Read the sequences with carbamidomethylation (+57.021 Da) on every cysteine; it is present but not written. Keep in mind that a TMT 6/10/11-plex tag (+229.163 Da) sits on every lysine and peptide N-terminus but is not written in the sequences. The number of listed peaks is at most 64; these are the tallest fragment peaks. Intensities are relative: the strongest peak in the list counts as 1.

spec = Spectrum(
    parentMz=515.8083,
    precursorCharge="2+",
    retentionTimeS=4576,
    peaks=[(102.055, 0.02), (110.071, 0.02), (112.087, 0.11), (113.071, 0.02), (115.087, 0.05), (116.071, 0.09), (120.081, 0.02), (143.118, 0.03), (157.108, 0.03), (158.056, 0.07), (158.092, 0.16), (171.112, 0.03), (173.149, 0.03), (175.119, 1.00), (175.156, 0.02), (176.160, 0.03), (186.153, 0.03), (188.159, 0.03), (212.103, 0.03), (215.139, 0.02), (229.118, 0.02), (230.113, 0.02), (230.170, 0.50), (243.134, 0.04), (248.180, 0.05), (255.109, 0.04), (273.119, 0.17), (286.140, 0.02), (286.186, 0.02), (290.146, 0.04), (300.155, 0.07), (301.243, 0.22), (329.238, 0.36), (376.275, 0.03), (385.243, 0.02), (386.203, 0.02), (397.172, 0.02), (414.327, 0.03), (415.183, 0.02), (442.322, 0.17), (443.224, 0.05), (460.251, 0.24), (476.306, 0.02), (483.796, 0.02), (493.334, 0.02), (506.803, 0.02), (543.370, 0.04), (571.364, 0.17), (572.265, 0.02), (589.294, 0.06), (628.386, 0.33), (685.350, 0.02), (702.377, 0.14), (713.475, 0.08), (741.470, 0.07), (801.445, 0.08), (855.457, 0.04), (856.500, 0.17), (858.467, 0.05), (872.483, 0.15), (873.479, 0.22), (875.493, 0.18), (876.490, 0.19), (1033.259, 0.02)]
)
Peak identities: 175.119 [y1], 230.170 [intact tag], 329.238 [b1], 628.386 [b4], 460.251 [y4], 301.243 [a1], 442.322 [b2], 571.364 [b3], 273.119 [y2-NH3], 856.500 [b6], 158.092 [y1-NH3], 702.377 [y6], 112.087 [imm. R-NH3], 713.475 [a5], 741.470 [b5], 300.155 [internal IEG], 589.294 [y5], 443.224 [y4-NH3], 290.146 [y2], 543.370 [a3], 243.134 [internal IE], 171.112 [internal GL], 414.327 [a2], 143.118 [internal GL-CO], 157.108 [y1-H2O], 102.055 [imm. E], 506.803 [p-H2O 2+], 386.203 [y3-NH3], 572.265 [y5-NH3], 286.140 [internal GLD], 415.183 [internal EGLD], 229.118 [internal LD], 215.139 [internal IE-CO], 685.350 [y6-NH3]
Rank 1: VIEGLDR 0.99
Formula: C42[13C]4H80N11[15N]O14; Precursor error: -0.1 ppm; Matched intensity: 74%; Cleavages seen: 6 of 6; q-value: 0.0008; Protein: Peptidyl-prolyl cis-trans isomerase FKBP10 (Fkbp10, Q61576); Protein's organism: Mus musculus; Precursor neutral mass: 1029.602 Da; Stretches of unproven order: none

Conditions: Sample: Mus musculus. Experimental condition: material: primary lung fibroblasts; tmt channels: control, hypoosmotic, hyperosmotic, low temperature, high temperature (duplicates) mixed in one run. Digestion: trypsin. Acquired on Q Exactive with HCD.